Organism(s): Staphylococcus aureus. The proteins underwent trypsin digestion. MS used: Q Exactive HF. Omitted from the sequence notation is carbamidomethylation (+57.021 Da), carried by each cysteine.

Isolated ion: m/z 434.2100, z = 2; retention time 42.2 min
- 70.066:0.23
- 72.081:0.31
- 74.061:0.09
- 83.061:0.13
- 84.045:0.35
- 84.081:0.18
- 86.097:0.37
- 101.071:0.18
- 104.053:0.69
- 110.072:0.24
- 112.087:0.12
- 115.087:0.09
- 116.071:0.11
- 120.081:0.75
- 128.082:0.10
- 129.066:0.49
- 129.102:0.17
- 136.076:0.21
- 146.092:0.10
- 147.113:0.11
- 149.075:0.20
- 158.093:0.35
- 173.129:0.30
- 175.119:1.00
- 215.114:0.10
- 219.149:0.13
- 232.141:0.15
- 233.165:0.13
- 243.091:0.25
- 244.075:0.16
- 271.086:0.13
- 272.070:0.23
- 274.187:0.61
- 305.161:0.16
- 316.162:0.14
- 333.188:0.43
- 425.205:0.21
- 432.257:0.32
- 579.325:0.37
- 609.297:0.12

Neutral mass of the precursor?
866.405 Da, where the mass equals 2 times (m/z − 1.00728).

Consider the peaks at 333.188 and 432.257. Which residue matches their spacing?
They sit 99.069 apart, and that matches valine (V) (residue mass 99.068).

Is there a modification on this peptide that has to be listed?
No.

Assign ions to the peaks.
[(175.119, "y1 +R"), (232.141, "y2 +G"), (333.188, "y3 +T"), (432.257, "y4 +V"), (579.325, "y5 +F"), (158.093, "y1-NH3"), (215.114, "y2-NH3"), (316.162, "y3-NH3"), (271.086, "b2-H2O"), (272.070, "b2-NH3"), (101.071, "a1"), (425.205, "prec-H2O++"), (72.081, "immonium V"), (74.061, "immonium T"), (84.045, "immonium Q-NH3"), (112.087, "immonium R-NH3"), (120.081, "immonium F")]

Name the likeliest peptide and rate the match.
- QCFVTGR [near certain, 99%]

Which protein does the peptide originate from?
Large ribosomal subunit protein bL28 (rpmB, P66152), residues 4 to 10.

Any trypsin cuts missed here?
Missed cleavages: none.